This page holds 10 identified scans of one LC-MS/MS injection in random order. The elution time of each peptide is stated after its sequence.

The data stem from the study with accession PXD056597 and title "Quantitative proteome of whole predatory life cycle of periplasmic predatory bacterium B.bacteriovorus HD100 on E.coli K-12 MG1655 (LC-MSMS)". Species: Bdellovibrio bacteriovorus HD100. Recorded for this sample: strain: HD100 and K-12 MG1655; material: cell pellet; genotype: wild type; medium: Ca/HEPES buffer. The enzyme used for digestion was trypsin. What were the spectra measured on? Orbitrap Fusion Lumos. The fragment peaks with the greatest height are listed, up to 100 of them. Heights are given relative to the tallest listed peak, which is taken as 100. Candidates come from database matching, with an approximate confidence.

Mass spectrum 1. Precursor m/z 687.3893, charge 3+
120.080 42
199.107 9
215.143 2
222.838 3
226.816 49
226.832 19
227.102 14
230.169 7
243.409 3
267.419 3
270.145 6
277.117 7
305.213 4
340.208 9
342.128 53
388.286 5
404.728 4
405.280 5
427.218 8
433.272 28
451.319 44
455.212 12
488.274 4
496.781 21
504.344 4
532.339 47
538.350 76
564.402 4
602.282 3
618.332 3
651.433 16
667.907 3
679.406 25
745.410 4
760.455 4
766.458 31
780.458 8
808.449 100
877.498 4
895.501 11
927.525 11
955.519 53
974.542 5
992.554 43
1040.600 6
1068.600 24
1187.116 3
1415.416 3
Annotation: 451.32 = y1 +K[TMTpro] | 538.35 = y2 +S | 651.43 = y3 +L | 766.46 = y4 +D | 895.50 = y5 +E | 992.55 = y6 +P | 496.78 = y6²⁺ | 433.27 = b1 +[TMTpro]-Q | 532.34 = b2 +V | 679.41 = b3 +F | 808.45 = b4 +E | 955.52 = b5 +F | 1068.60 = b6 +L | 877.50 = y5-H2O | 974.54 = y6-H2O | 405.28 = a1 | 504.34 = a2 | 780.46 = a4 | 927.53 = a5 | 1040.60 = a6 | 199.11 = int. PE-CO | 227.10 = int. PE | 277.12 = int. FE | 342.13 = int. PED | 455.21 = int. LPED | 120.08 = imm(F) | 305.21 = intact tag
Peptide call: [TMTpro]-QVFEFLPEDLSK[TMTpro] - confident, 99%
RT: 87.4 min

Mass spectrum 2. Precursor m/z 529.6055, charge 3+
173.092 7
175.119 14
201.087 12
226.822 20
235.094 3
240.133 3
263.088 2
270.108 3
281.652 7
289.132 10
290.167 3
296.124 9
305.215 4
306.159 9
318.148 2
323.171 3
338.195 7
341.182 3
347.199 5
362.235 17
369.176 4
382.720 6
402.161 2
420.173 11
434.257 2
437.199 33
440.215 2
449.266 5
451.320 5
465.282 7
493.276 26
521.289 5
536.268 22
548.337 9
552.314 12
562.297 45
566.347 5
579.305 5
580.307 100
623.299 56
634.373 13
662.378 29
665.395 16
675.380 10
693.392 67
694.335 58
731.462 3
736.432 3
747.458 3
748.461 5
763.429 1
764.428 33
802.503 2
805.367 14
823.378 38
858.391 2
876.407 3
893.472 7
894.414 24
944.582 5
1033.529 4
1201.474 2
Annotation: 175.12 = y1 +R | 306.16 = y2 +M | 437.20 = y3 +M | 536.27 = y4 +V | 623.30 = y5 +S | 694.34 = y6 +A | 823.38 = y7 +E | 894.41 = y8 +A | 362.24 = b1 +[TMTpro]-G | 493.28 = b2 +M | 580.31 = b3 +S | 693.39 = b4 +L | 764.43 = b5 +A | 893.47 = b6 +E | 289.13 = y2-NH3 | 420.17 = y3-NH3 | 805.37 = y7-H2O | 876.41 = y8-H2O | 562.30 = b3-H2O | 675.38 = b4-H2O | 1033.53 = b8-H2O | 465.28 = a2 | 552.31 = a3 | 665.40 = a4 | 736.43 = a5 | 173.09 = int. AE-CO | 201.09 = int. AE | 235.09 = int. MM-CO | 263.09 = int. MM | 318.15 = int. SVM | 305.22 = intact tag
Peptide call: [TMTpro]-GMSLAEASVMMR - confident, 99%
RT: 73.5 min

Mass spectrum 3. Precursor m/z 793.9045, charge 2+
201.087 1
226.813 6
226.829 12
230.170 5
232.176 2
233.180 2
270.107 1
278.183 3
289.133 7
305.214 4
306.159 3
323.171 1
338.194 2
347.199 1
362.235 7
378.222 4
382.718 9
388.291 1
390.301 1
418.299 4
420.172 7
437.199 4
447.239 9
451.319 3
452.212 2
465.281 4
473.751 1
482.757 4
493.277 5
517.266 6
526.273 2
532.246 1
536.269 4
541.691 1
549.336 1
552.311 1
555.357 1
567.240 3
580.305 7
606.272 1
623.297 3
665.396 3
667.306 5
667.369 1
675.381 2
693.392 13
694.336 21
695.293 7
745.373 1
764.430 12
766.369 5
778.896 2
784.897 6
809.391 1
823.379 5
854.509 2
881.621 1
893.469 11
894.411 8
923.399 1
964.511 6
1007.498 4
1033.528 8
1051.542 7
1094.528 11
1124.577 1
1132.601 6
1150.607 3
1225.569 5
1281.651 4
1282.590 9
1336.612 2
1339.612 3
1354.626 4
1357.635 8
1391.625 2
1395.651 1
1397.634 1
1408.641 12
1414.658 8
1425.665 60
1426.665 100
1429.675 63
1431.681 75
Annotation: 306.16 = y2 +MR | 437.20 = y3 +M | 536.27 = y4 +V | 623.30 = y5 +S | 694.34 = y6 +A | 823.38 = y7 +E | 894.41 = y8 +A | 1007.50 = y9 +L | 1094.53 = y10 +S | 1225.57 = y11 +M | 362.24 = b1 +[TMTpro]-G | 493.28 = b2 +M | 580.31 = b3 +S | 693.39 = b4 +L | 764.43 = b5 +A | 893.47 = b6 +E | 964.51 = b7 +A | 1051.54 = b8 +S | 1150.61 = b9 +V | 1281.65 = b10 +M | 289.13 = y2-NH3 | 420.17 = y3-NH3 | 606.27 = y5-NH3 | 675.38 = b4-H2O | 1033.53 = b8-H2O | 1132.60 = b9-H2O | 465.28 = a2 | 552.31 = a3 | 665.40 = a4 | 784.90 = precursor-H2O²⁺ | 305.21 = intact tag
Peptide call: [TMTpro]-GMSLAEASVMMR - confident, 99%
RT: 73.5 min

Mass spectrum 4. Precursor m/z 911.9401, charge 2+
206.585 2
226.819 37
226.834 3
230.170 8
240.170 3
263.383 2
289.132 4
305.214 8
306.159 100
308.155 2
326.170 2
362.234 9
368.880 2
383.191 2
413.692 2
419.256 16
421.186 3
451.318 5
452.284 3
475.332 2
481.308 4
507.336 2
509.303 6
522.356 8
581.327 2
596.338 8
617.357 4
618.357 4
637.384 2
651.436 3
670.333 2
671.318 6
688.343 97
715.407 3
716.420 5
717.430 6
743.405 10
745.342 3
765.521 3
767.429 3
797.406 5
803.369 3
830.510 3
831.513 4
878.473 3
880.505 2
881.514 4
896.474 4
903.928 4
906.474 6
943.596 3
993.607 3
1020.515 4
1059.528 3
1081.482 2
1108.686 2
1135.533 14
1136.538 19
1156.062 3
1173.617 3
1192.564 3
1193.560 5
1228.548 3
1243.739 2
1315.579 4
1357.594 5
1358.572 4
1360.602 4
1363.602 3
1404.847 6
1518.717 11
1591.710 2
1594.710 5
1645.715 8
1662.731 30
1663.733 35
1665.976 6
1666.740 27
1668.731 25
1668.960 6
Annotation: 306.16 = y2 +MR | 421.19 = y3 +D | 688.34 = y6 +GPL | 803.37 = y7 +D | 362.23 = b1 +[TMTpro]-G | 509.30 = b2 +F | 596.34 = b3 +S | 743.41 = b4 +F | 906.47 = b5 +Y | 1020.52 = b6 +N | 1135.53 = b7 +D | 1192.56 = b8 +G | 289.13 = y2-NH3 | 670.33 = y6-H2O | 671.32 = y6-NH3 | 481.31 = a2 | 715.41 = a4 | 878.47 = a5 | 326.17 = int. PLD | 383.19 = int. DGPL | 305.21 = intact tag | 1136.54 = b7 13C
Peptide call: [TMTpro]-GFSFYNDGPLDMR - confident, 99%
RT: 80.9 min

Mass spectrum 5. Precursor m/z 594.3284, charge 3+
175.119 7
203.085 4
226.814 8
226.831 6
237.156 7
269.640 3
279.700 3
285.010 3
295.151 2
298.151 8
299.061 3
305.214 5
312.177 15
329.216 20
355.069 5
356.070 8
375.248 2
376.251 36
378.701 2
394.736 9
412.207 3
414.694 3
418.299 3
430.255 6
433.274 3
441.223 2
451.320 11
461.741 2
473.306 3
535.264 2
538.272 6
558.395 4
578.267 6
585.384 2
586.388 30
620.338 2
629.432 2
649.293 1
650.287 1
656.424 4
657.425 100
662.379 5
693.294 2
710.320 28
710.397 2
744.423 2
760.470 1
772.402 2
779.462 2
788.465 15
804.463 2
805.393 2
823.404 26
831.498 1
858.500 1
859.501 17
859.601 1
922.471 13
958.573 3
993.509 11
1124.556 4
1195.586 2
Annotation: 175.12 = y1 +R | 312.18 = y2 +H | 441.22 = y3 +E | 538.27 = y4 +P | 269.64 = y4²⁺ | 298.15 = y5²⁺ +G | 710.32 = y6 +D | 823.40 = y7 +L | 412.21 = y7²⁺ | 922.47 = y8 +V | 461.74 = y8²⁺ | 993.51 = y9 +A | 1124.56 = y10 +M | 1195.59 = y11 +A | 376.25 = b1 +[TMTpro]-A | 473.31 = b2 +P | 586.39 = b3 +I | 657.43 = b4 +A | 788.47 = b5 +M | 859.50 = b6 +A | 958.57 = b7 +V | 295.15 = y2-NH3 | 578.27 = y5-NH3 | 693.29 = y6-NH3 | 805.39 = y7-H2O | 558.40 = a3 | 629.43 = a4 | 760.47 = a5 | 203.09 = int. AM | 305.21 = intact tag
Peptide call: [TMTpro]-APIAMAVLDGPEHR - confident, 99%
RT: 72.4 min

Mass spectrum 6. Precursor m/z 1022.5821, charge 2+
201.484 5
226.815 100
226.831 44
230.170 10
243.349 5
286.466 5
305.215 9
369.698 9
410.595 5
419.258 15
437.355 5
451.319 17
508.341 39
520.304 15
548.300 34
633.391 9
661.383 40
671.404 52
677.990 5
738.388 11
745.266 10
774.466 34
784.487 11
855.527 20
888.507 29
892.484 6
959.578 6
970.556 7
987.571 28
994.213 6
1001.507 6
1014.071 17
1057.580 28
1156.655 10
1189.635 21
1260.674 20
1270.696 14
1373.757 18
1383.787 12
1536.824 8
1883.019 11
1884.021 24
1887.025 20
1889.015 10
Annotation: 451.32 = y1 +K[TMTpro] | 508.34 = y2 +G | 671.40 = y3 +Y | 784.49 = y4 +I | 855.53 = y5 +A | 970.56 = y6 +D | 1057.58 = y7 +S | 1156.66 = y8 +V | 1270.70 = y9 +N | 1383.79 = y10 +L | 419.26 = b1 +[TMTpro]-N | 548.30 = b2 +E | 661.38 = b3 +I | 774.47 = b4 +L | 888.51 = b5 +N | 987.57 = b6 +V | 1189.64 = b8 +SD | 1260.67 = b9 +A | 1373.76 = b10 +I | 1536.82 = b11 +Y | 520.30 = a2 | 633.39 = a3 | 959.58 = a6 | 1014.07 = precursor-NH3²⁺ | 305.22 = intact tag
Peptide call: [TMTpro]-NEILNVSDAIYGK[TMTpro] - confident, 99%
RT: 80.2 min

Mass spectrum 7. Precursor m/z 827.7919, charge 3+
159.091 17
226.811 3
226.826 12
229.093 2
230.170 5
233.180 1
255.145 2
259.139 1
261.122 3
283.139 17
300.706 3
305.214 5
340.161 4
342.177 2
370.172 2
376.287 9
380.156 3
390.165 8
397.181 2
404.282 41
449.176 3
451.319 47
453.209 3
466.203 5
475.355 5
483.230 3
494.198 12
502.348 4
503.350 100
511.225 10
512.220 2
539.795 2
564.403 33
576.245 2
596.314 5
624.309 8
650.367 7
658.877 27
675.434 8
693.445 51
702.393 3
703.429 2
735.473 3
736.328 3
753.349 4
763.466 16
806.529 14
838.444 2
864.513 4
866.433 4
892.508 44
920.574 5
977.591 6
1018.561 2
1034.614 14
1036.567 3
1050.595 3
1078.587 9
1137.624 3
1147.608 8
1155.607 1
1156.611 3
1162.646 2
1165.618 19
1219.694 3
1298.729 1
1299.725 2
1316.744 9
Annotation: 451.32 = y1 +K[TMTpro] | 564.40 = y2 +I | 693.45 = y3 +E | 806.53 = y4 +I | 920.57 = y5 +N | 977.59 = y6 +G | 1034.61 = y7 +G | 1219.69 = y9 +GQ | 1316.74 = y10 +P | 658.88 = y10²⁺ | 702.39 = y11²⁺ +S | 404.28 = b1 +[TMTpro]-V | 503.35 = b2 +V | 763.47 = b4 +PY | 892.51 = b5 +E | 1078.59 = b6 +W | 1165.62 = b7 +S | 675.43 = y3-H2O | 1298.73 = y10-H2O | 1299.73 = y10-NH3 | 650.37 = y10-NH3²⁺ | 1147.61 = b7-H2O | 376.29 = a1 | 475.36 = a2 | 735.47 = a4 | 864.51 = a5 | 1050.60 = a6 | 1137.62 = a7 | 229.09 = int. GGN | 261.12 = int. PY | 283.14 = int. PGQ | 340.16 = int. PGQG | 342.18 = int. GGNI | 370.17 = int. SPGQ | 390.17 = int. PYE | 397.18 = int. PGQGG | 511.23 = int. PGQGGN | 576.25 = int. PYEW | 159.09 = imm(W) | 305.21 = intact tag
Peptide call: [TMTpro]-VVPYEWSPGQGGNIEIK[TMTpro] - confident, 99%
RT: 80.7 min

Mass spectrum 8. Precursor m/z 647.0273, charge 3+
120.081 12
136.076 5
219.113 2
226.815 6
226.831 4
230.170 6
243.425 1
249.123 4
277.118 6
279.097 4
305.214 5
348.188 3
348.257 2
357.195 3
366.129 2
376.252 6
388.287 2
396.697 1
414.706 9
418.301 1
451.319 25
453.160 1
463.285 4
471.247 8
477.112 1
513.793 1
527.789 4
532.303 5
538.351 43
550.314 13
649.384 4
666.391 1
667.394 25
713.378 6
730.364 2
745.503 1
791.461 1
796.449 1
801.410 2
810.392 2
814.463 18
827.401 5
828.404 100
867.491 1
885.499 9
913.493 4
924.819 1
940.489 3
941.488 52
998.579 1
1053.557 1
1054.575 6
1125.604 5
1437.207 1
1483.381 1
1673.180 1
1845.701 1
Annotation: 451.32 = y1 +K[TMTpro] | 538.35 = y2 +S | 667.39 = y3 +E | 814.46 = y4 +F | 885.50 = y5 +A | 998.58 = y6 +L | 376.25 = b1 +[TMTpro]-A | 463.29 = b2 +S | 550.31 = b3 +S | 713.38 = b4 +Y | 828.40 = b5 +D | 941.49 = b6 +L | 1054.58 = b7 +L | 1125.60 = b8 +A | 649.38 = y3-H2O | 796.45 = y4-H2O | 867.49 = y5-H2O | 532.30 = b3-H2O | 810.39 = b5-H2O | 348.26 = a1 | 913.49 = a6 | 219.11 = int. AF | 249.12 = int. FE-CO | 277.12 = int. FE | 279.10 = int. YD | 366.13 = int. SYD | 453.16 = int. SSYD | 120.08 = imm(F) | 136.08 = imm(Y) | 305.21 = intact tag
Peptide call: [TMTpro]-ASSYDLLAFESK[TMTpro] - confident, 99%
RT: 79.8 min

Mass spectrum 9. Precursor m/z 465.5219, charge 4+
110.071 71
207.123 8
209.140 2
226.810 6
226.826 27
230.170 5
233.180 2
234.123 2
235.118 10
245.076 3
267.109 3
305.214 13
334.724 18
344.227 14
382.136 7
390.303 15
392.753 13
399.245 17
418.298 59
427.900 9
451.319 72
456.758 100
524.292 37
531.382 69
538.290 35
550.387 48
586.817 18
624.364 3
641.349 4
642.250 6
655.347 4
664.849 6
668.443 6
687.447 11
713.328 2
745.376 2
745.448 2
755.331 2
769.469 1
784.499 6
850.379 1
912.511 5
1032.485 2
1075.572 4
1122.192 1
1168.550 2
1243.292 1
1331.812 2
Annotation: 451.32 = y1 +K[TMTpro] | 550.39 = y2 +V | 687.45 = y3 +H | 344.23 = y3²⁺ | 784.50 = y4 +P | 392.75 = y4²⁺ | 664.85 = y8²⁺ | 418.30 = b1 +[TMTpro]-I | 531.38 = b2 +L | 668.44 = b3 +H | 334.72 = b3²⁺ | 399.25 = b4²⁺ +E | 912.51 = b5 +D | 456.76 = b5²⁺ | 1075.57 = b6 +Y | 538.29 = b6²⁺ | 586.82 = b7²⁺ +P | 655.35 = b8²⁺ +H | 390.30 = a1 | 207.12 = int. PH-CO | 235.12 = int. PH | 245.08 = int. ED | 267.11 = int. HE | 382.14 = int. HED | 110.07 = imm(H) | 305.21 = intact tag
Peptide call: [TMTpro]-ILHEDYPHVK[TMTpro] - confident, 99%
RT: 54.3 min

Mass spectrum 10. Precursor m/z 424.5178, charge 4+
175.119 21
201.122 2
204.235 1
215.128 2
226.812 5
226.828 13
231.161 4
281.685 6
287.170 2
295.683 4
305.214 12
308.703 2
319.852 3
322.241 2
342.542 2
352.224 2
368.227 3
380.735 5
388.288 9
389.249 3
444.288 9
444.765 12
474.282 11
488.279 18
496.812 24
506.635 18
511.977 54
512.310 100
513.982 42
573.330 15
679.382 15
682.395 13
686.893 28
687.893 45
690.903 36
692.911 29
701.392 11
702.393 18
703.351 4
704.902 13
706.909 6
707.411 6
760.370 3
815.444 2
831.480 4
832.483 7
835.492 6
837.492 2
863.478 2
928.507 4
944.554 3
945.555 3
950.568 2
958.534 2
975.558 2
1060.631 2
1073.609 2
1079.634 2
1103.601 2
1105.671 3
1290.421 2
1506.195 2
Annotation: 175.12 = y1 +R | 496.81 = y6²⁺ | 231.16 = b1²⁺ +[TMTpro]-R | 295.68 = b2²⁺ +E | 352.22 = b3²⁺ +I | 380.74 = b4²⁺ +G | 444.77 = b5²⁺ +Q | 975.56 = b6 +S | 488.28 = b6²⁺ | 573.33 = b2-NH3 | 287.17 = b2-NH3²⁺ | 958.53 = b6-NH3 | 305.21 = intact tag
Peptide call: [TMTpro]-REIGQSIK[TMTpro]R - confident, 99%
RT: 37.3 min